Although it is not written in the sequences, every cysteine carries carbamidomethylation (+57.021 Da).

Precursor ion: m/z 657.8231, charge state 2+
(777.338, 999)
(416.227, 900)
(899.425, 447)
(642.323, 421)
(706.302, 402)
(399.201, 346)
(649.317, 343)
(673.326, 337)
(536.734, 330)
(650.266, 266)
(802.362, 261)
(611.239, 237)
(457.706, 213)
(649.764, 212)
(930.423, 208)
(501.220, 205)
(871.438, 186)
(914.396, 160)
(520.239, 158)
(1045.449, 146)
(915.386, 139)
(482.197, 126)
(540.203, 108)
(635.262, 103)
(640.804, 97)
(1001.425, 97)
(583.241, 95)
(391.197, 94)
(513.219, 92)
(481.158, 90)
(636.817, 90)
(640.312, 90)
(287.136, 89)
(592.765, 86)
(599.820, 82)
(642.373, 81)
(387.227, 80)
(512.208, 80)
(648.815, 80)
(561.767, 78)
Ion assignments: y4 (416.227) | y6 (673.326) | y7 (802.362) | y8 (930.423) | y9 (1045.449) | b5 (642.323) | b7 (899.425) | y4-NH3 (399.201) | y10-NH3^2 (592.765) | b10-H2O^2 (561.767) | precursor-H2O^2 (648.815) | precursor-NH3^2 (649.317)
ID: LRDQEQEPSGR, probability 0.99
PTMs: none; Molecular formula: C52H87N19O21; Monoisotopic mass: 1313.6324 Da; Share of listed intensity explained: 42%; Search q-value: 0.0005; Observed mass: 1313.632 Da; Residues whose order the peaks leave open: L1-R2, Q6-E7, P8-R11

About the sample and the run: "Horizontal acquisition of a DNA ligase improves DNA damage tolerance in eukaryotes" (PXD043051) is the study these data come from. Organism(s): Adineta vaga. Sample conditions: material: whole animal soluble protein extract. Enzymatic digestion was performed using trypsin. Acquisition was done on timsTOF Pro.